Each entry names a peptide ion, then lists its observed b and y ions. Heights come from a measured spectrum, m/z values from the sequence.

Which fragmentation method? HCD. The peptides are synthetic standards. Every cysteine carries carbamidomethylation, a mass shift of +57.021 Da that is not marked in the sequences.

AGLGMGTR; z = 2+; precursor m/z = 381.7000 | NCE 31
(129.066,5.0) (b2)
(175.119,8.0) (y1)
(242.150,2.0) (b3)
(276.167,2.0) (y2)
(299.171,1.0) (b4)
(333.188,17.0) (y3)
(464.229,17.0) (y4)
(521.250,100.0) (y5)
(634.334,10.0) (y6)
(691.356,16.0) (y7)

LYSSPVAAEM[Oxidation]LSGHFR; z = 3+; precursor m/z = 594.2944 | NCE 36
(175.119,33.3) (y1)
(277.155,60.9) (b2)
(302.154,6.9) (y5++)
(322.187,32.2) (y2)
(358.696,3.4) (y6++)
(364.187,6.9) (b3)
(432.213,5.7) (y7++)
(459.246,16.1) (y3)
(496.735,4.6) (y8++)
(516.268,49.4) (y4)
(532.253,12.6) (y9++)
(567.772,27.6) (y10++)
(603.300,100.0) (y5)
(617.306,9.2) (y11++)
(665.832,35.6) (y12++)
(709.348,4.6) (y13++)
(716.384,62.1) (y6)
(718.377,3.4) (b7)
(863.419,29.9) (y7)
(992.462,35.6) (y8)
(1063.499,49.4) (y9)
(1065.492,9.2) (b10)
(1134.536,73.6) (y10)
(1233.604,12.6) (y11)
(1330.657,6.9) (y12)

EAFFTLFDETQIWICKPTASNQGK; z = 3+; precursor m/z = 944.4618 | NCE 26
(147.113,3.6) (y1)
(201.087,26.5) (b2)
(204.134,4.8) (y2)
(348.155,34.9) (b3)
(495.224,6.0) (b4)
(533.268,4.8) (y5)
(545.769,6.0) (y10++)
(596.271,6.0) (b5)
(602.311,3.6) (y11++)
(695.351,13.3) (y12++)
(705.353,2.4) (y7)
(709.356,4.8) (b6)
(751.893,8.4) (y13++)
(802.405,34.9) (y8)
(815.922,3.6) (y14++)
(866.446,15.7) (y15++)
(930.500,9.6) (y9)
(930.967,22.9) (y16++)
(988.481,48.2) (y17++)
(1015.490,3.6) (b16++)
(1062.015,100.0) (y18++)
(1090.531,20.5) (y10)
(1118.557,45.8) (y19++)
(1169.081,73.5) (y20++)
(1203.615,16.9) (y11)
(1242.615,24.1) (y21++)
(1316.149,7.2) (y22++)
(1329.600,2.4) (b11)
(1389.694,25.3) (y12)
(1502.778,6.0) (y13)

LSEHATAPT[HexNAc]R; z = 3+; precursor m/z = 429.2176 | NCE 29
(175.119,58.0) (y1)
(201.123,37.0) (b2)
(234.116,1.0) (b4++)
(288.653,11.0) (y3++)
(330.166,5.0) (b3)
(404.203,2.0) (b8++)
(467.225,94.0) (b4)
(478.743,29.0) (y7++)
(479.246,19.0) (y2)
(538.262,88.0) (b5)
(576.299,100.0) (y3)
(586.781,16.0) (y9++)
(639.310,31.0) (b6)
(647.336,20.0) (y4)
(710.347,32.0) (b7)
(748.384,32.0) (y5)
(819.421,27.0) (y6)
(956.480,2.0) (y7)

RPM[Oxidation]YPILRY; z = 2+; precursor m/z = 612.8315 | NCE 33
(182.081,51.2) (y1)
(254.161,11.6) (b2)
(331.160,11.6) (b5++)
(338.182,11.6) (y2)
(412.737,9.3) (y6++)
(522.295,100.0) (b8++)
(534.781,24.4) (y8++)
(564.260,53.5) (b4)
(661.403,57.0) (y5)
(774.397,96.5) (b6)
(824.466,55.8) (y6)
(887.481,57.0) (b7)
(1068.555,30.2) (y8)

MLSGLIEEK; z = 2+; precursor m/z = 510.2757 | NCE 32
(147.113,5.0) (y1)
(245.132,29.0) (b2)
(276.155,17.0) (y2)
(332.164,5.0) (b3)
(389.185,1.0) (b4)
(405.198,19.0) (y3)
(518.282,15.0) (y4)
(631.366,4.0) (y5)
(688.388,15.0) (y6)
(775.420,100.0) (y7)
(888.504,21.0) (y8)

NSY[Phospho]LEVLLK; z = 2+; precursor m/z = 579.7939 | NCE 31
(147.113,73.0) (y1)
(202.082,32.0) (b2)
(260.197,64.0) (y2)
(373.281,78.0) (y3)
(445.112,16.0) (b3)
(472.349,47.0) (y4)
(522.772,60.0) (y8++)
(558.196,8.0) (b4)
(601.392,58.0) (y5)
(687.239,15.0) (b5)
(714.476,100.0) (y6)
(786.307,11.0) (b6)
(899.391,5.0) (b7)
(957.506,80.0) (y7)
(1044.538,32.0) (y8)

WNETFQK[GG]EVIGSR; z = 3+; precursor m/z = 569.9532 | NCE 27
(175.119,6.0) (y1)
(216.632,3.0) (y4++)
(262.151,5.0) (y2)
(266.166,2.0) (y5++)
(301.130,12.0) (b2)
(319.172,73.0) (y3)
(430.172,7.0) (b3)
(432.257,100.0) (y4)
(451.756,24.0) (y7++)
(515.786,8.0) (y8++)
(524.746,3.0) (b7++)
(531.220,5.0) (b4)
(531.325,64.0) (y5)
(589.320,13.0) (y9++)
(638.801,3.0) (b9++)
(639.844,18.0) (y10++)
(660.367,52.0) (y6)
(678.288,6.0) (b5)
(704.365,19.0) (y11++)
(761.386,22.0) (y12++)
(767.370,1.0) (b12++)
(806.347,8.0) (b6)
(902.505,16.0) (y7)
(1030.564,4.0) (y8)
(1177.632,3.0) (y9)
(1278.680,1.0) (y10)

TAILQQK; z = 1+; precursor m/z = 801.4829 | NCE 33
(147.113,12.0) (y1)
(173.092,43.0) (b2)
(275.171,28.0) (y2)
(286.176,100.0) (b3)
(399.260,31.0) (b4)
(403.230,22.0) (y3)
(516.314,47.0) (y4)
(629.398,18.0) (y5)
(655.377,8.0) (b6)
(700.435,4.0) (y6)

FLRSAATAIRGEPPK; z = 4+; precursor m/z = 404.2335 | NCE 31
(147.113,57.8) (y1)
(171.113,11.1) (y3++)
(244.166,50.0) (y2)
(261.160,10.0) (b2)
(341.218,100.0) (y3)
(374.211,8.9) (b7++)
(398.737,24.4) (y7++)
(417.261,10.0) (b3)
(434.256,52.2) (y8++)
(451.925,30.0) (y13+++)
(484.780,64.5) (y9++)
(489.619,83.3) (y14+++)
(504.293,8.9) (b4)
(520.298,20.0) (y10++)
(555.817,28.9) (y11++)
(575.330,44.4) (b5)
(637.354,10.0) (b12++)
(646.367,35.5) (b6)
(747.415,15.6) (b7)

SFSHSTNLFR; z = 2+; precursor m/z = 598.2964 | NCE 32
(175.119,14.0) (y1)
(235.108,20.0) (b2)
(322.140,4.0) (b3)
(322.187,6.0) (y2)
(435.271,4.0) (y3)
(437.730,61.0) (y7++)
(459.199,8.0) (b4)
(481.246,52.0) (y8++)
(546.231,5.0) (b5)
(549.314,9.0) (y4)
(554.780,10.0) (y9++)
(650.362,30.0) (y5)
(737.394,100.0) (y6)
(761.321,2.0) (b7)
(874.453,26.0) (y7)
(961.485,37.0) (y8)
(1021.474,1.0) (b9)